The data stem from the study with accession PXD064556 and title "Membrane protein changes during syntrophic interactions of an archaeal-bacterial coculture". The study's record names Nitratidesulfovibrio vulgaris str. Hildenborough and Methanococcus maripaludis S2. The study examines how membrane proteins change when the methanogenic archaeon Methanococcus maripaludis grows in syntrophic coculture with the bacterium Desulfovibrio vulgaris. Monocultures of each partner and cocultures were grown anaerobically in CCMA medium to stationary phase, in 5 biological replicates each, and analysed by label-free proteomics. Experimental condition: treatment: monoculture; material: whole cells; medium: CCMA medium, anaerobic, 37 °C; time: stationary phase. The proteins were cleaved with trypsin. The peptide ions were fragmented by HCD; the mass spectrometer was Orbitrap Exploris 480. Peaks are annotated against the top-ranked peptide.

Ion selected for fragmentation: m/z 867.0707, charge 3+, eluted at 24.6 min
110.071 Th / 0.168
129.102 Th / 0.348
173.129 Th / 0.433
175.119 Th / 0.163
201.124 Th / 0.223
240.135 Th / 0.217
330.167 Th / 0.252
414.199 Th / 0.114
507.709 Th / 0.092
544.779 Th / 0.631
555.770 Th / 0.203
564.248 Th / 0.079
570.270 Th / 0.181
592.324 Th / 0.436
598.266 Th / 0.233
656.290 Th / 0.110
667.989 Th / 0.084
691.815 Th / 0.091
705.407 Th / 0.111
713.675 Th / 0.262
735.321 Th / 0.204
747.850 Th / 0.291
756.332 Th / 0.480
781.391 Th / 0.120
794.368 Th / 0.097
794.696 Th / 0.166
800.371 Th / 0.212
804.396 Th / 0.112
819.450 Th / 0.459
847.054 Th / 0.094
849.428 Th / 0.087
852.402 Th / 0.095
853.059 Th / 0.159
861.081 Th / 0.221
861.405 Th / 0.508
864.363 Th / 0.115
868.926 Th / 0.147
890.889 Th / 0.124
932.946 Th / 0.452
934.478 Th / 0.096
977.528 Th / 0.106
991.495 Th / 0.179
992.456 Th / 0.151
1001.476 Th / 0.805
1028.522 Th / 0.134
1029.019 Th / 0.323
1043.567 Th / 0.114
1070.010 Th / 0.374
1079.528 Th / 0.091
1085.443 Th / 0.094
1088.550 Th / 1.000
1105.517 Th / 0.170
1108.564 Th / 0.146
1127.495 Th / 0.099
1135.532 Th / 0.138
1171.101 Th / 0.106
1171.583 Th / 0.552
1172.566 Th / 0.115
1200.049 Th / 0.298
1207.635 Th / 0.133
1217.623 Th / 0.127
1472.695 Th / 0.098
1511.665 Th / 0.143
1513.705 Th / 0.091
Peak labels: y1 +R (175.119); y5 (592.324); y6 +I (705.407); y7 +N (819.450); y8 +D (934.478); y9 +G (991.495); y10 +P (1088.550); y10(2+) (544.779); y17(2+) (932.946); y18(2+) +H (1001.476); y19(2+) +H (1070.010); y20(2+) +M (1135.532); y21(2+) +E (1200.049); y21(3+) (800.371); b2 +TV (201.124); b3 +E (330.167); b5 +MH (598.266); b6 +H (735.321); b8(2+) +E(+21.98)Q (507.709); b9 +L (1127.495); b9(2+) (564.248); b11(2+) +PS (656.290); b12(2+) +A (691.815); b13 +E (1511.665); b13(2+) (756.332); b16(2+) +PGD (890.889); a2 (173.129); a5 (570.270); parent-17(3+) (861.405); immonium H (110.071)
Shortlist: {"TVEMHHEQLPSAEPGDNIGFNVR and a sodium ion in place of a proton (+21.982 Da), position not fixed by the fragments": 0.90}